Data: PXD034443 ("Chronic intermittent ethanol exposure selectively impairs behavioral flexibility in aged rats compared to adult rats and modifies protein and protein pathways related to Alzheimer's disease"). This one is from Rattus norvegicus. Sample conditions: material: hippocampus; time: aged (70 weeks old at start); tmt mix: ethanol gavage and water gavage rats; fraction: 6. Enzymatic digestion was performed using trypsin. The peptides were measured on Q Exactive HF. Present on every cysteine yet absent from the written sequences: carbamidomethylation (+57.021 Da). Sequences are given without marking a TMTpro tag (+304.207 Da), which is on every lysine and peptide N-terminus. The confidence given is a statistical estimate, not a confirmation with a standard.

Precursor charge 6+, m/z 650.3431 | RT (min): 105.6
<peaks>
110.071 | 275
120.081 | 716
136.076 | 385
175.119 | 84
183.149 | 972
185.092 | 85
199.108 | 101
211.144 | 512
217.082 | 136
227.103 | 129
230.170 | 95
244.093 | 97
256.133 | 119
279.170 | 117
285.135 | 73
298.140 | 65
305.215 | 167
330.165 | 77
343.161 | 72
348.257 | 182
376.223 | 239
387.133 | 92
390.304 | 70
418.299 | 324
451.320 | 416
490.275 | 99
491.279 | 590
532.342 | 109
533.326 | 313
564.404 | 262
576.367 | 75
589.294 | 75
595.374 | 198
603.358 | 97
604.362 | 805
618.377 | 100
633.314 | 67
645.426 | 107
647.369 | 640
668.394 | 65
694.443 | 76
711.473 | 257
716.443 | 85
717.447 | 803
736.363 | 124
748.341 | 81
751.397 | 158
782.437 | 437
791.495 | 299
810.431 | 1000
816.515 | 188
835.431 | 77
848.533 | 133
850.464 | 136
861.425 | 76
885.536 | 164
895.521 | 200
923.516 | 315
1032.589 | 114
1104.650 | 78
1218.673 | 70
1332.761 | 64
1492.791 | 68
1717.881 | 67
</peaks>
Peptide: ADIIVSELLGSFADNELSPECLDGAQHFLK, probability 90%
Modifications: only the fixed ones
Molecular formula: C161[13C]14H276N38[15N]4O55S
Precursor mass error: -0.3 ppm
Explained intensity: 40%
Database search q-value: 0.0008
Protein match: Protein arginine N-methyltransferase 5 (Prmt5, A6KGU5)
Position in protein: 429-458
Measured neutral mass: 3896.015 Da
Order not shown by the fragments: A1-D2, S6-E7, L8-G10, S11-E20, L22-D23, G24-Q26
Matched peaks: b3 604.362; b4 717.447; Imm-F 120.081; b2 491.279; y1 451.320; Imm-H 110.071; y2 564.404; y3 711.473; b5 816.515; a1 348.257; tag ion 305.215; b6-H2O 885.536; y4 848.533; b7 1032.589; internal DGA 244.093; internal PEC 387.133; y7 1104.650; internal SEL 330.165; y20^3 861.425; y3-NH3 694.443; a3 576.367; y10 1492.791; y9 1332.761